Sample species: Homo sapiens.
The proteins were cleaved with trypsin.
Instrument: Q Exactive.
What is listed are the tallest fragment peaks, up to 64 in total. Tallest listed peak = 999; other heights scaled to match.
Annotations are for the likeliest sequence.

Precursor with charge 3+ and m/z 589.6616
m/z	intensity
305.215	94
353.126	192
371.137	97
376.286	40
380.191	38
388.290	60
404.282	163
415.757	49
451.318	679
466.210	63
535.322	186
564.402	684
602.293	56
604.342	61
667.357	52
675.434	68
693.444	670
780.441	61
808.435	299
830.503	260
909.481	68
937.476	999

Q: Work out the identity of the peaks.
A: {"y1": 451.318, "y2": 564.402, "y3": 693.444, "y4": 830.503, "y4++": 415.757, "b1": 404.282, "b2": 535.322, "b4": 808.435, "b5": 937.476, "b7++": 602.293, "y3-H2O": 675.434, "a1": 376.286, "a3": 667.357, "a4": 780.441, "a5": 909.481, "IEH internal": 380.191, "whole tag": 305.215}

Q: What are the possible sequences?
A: (+304.21)-VMC(+57.02)IEHEIK(+304.21) (prob. 99%)